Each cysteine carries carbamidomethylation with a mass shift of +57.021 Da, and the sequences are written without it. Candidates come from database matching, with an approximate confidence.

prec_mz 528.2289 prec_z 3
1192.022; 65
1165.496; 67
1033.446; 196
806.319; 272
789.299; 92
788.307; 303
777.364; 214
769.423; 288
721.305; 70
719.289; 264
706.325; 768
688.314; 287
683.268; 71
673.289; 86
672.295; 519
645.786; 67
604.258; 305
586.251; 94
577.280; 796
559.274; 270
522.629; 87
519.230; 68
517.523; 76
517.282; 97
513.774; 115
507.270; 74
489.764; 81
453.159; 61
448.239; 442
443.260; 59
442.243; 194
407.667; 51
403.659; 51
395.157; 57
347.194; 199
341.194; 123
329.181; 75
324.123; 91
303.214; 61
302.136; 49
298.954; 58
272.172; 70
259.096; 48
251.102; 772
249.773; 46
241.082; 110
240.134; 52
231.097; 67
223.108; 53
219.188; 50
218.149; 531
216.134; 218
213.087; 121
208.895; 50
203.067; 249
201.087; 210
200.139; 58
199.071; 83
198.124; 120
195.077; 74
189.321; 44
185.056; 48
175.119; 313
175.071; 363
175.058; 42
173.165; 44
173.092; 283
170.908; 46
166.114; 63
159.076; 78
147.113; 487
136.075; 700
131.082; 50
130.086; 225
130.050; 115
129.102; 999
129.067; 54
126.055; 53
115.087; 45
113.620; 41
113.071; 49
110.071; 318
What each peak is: {"129.102": "y1-H2O", "130.086": "y1-NH3", "131.082": "SA-CO internal", "147.113": "y1", "159.076": "SA internal", "175.071": "a2", "185.056": "b2-H2O", "198.124": "SK-H2O internal", "200.139": "y2-H2O", "201.087": "b4-NH3 2+", "203.067": "b2", "213.087": "ET-H2O internal", "216.134": "SK internal", "218.149": "y2", "231.097": "ET internal", "302.136": "TEA internal", "329.181": "y3-H2O", "347.194": "y3", "403.659": "b8 2+", "448.239": "y4", "559.274": "y5-H2O", "577.280": "y5", "586.251": "b6-H2O", "604.258": "b6", "683.268": "b13 2+", "688.314": "y6-H2O", "706.325": "y6", "719.289": "b7", "777.364": "y7", "788.307": "b8-H2O", "789.299": "b8-NH3", "806.319": "b8", "1165.496": "y11"}
Likeliest peptide: DSSKGEDSAEETEAK
Match confidence: high
Also possible: none
Modified residues: none; Calculated monoisotopic mass: 1581.6642 Da; Precursor mass error: +0.4 ppm; Explained intensity: 57%; Measured neutral mass: 1581.665 Da; Order taken from the database: D1-S2, S3-K4, G5-E6

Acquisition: The sample comes from Homo sapiens. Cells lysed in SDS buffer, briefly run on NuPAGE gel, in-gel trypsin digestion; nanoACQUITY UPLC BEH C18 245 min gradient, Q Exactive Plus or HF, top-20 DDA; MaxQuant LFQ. Proteins were subjected to digestion with trypsin. Fragmentation method: HCD.